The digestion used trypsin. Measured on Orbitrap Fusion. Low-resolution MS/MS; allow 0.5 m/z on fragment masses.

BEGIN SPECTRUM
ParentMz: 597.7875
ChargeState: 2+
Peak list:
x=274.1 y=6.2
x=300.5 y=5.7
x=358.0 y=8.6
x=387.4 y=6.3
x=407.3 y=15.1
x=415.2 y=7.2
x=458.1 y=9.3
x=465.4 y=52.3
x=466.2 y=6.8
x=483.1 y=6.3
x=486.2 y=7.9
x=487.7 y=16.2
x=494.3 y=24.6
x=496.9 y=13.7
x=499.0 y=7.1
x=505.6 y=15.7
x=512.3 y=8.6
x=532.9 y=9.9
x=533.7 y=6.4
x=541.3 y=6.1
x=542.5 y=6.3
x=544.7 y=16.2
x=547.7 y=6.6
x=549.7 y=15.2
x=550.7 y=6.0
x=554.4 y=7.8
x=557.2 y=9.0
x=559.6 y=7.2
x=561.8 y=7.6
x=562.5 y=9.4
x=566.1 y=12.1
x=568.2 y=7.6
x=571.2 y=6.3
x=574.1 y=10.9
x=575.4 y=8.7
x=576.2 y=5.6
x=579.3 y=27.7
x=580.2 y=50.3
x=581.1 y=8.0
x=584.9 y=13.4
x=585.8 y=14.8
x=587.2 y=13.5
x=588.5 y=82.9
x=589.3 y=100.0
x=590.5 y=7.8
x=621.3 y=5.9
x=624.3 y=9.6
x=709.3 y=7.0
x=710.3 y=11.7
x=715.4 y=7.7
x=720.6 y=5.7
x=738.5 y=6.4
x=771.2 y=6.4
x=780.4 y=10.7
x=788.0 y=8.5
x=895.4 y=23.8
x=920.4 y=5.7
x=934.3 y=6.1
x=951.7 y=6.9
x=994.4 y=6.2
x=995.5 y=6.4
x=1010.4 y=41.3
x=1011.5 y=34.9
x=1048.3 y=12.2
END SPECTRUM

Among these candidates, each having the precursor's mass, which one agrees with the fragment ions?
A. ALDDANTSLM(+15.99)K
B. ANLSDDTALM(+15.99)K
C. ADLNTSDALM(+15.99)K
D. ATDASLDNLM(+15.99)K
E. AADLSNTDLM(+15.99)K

ALDDANTSLM(+15.99)K (A). For the b and y ions, the match counts are 13 for A, 6 for B, 6 for C, 5 for D and 5 for E.

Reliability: near certain, 99%
Identified fragments: {"407.3": "y3", "415.2": "b4", "486.2": "b5", "494.3": "y4", "496.9": "y9-18(2+)", "505.6": "y9(2+)", "562.5": "y10(2+)", "588.5": "precursor-18(2+)", "709.3": "y6", "780.4": "y7", "895.4": "y8", "1010.4": "y9", "1048.3": "b10"}